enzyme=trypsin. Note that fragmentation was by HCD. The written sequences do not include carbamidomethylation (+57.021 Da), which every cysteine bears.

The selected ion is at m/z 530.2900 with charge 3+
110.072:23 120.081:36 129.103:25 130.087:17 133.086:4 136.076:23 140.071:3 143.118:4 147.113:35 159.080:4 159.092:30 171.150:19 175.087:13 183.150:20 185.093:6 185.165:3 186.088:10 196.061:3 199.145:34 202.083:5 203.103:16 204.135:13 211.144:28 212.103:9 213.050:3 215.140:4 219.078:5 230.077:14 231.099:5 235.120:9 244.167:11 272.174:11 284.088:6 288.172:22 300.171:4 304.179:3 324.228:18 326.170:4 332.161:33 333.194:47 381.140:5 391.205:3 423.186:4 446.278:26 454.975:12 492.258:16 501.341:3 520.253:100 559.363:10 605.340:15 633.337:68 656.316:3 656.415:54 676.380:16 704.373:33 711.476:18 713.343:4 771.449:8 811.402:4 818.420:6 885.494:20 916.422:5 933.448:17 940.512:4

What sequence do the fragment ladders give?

Converting the precursor at m/z 530.2900 (3+) to neutral mass gives 1587.848 Da.

Beginning at water plus a proton (19.018), read the y ions from the C-terminus:
y1 147.113: +128.095 = K
y2 333.194: +186.081 = W
y3 446.278: +113.084 = L/I
y4 559.363: +113.085 = L/I
y5 656.415: +97.052 = P
y6 771.449: +115.034 = D
y7 885.494: +114.045 = N
MH+ exceeds the last y ion by 703.36, corresponding to residues not identified by this step

The b ladder begins at 1.007 (a proton) and is read from the N-terminus:
b2 304.179: +303.172 = a mass that would fit F + R
b3 391.205: +87.026 = S
b4 520.253: +129.048 = E
b5 633.337: +113.084 = L/I
b6 704.373: +71.036 = A
b7 818.420: +114.047 = N
b8 933.448: +115.028 = D

That gives <303.172>SELANDPLLWK; these steps do not settle the rest. L = Leu or Ile.

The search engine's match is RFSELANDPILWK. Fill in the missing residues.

303.172 = RF (calculated 303.170)
Total: 1587.841 Da calculated, 1587.848 Da from the precursor.

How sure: confident
Peak annotations: 520.253: b4+ | 633.337: b5+ | 656.415: y5+ | 333.194: y2+ | 120.081: immonium F | 147.113: y1+ | 704.373: b6+ | 159.092: immonium W | 211.144: int. PI | 446.278: y3+ | 129.103: y1-H2O+ | 183.150: int. PI-CO | 885.494: y7+ | 324.228: int. PIL | 130.087: y1-NH3+ | 933.448: b8+ | 676.380: a6+ | 492.258: a4+ | 605.340: a5+ | 230.077: int. ND | 559.363: y4+ | 186.088: int. AN | 771.449: y6+ | 818.420: b7+ | 916.422: b8-NH3+ | 202.083: int. ND-CO | 300.171: int. LW | 326.170: int. DPI | 391.205: b3+ | 304.179: b2+